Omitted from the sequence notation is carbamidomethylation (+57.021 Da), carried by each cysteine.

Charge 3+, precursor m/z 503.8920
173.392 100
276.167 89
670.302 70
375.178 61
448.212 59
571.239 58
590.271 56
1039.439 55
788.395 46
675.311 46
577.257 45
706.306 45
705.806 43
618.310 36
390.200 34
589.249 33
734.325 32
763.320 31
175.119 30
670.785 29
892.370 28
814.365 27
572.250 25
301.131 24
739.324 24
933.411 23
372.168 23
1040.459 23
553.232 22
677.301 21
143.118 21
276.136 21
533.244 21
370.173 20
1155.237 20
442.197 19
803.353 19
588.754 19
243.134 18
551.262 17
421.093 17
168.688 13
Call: VAYHFEGEEGDTR [high]
Modifications: none | Monoisotopic mass: 1508.6532 Da | Precursor mass error: +0.7 ppm | Bonds covered: 10 of 12 | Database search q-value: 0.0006 | Protein's organism: Ferrimicrobium acidiphilum | Order not fixed by the main ion series: A2-Y3, G10-D11
Peak identities: 143.118 (a2) | 175.119 (y1) | 276.167 (y2) | 372.168 (AYH internal) | 448.212 (y4) | 577.257 (y5) | 588.754 (y10^2) | 618.310 (b5) | 705.806 (y12^2) | 706.306 (y6) | 763.320 (y7) | 892.370 (y8) | 933.411 (b8) | 1039.439 (y9)

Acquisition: This one is from Ferrimicrobium acidiphilum DSM 19497. Conditions of this sample: run type: fraction series; strain: DSM 19497; material: cells; fraction: basic reverse phase fraction 03. The peptides result from digestion with trypsin. The instrument was Orbitrap Fusion, and the fragmentation method was HCD.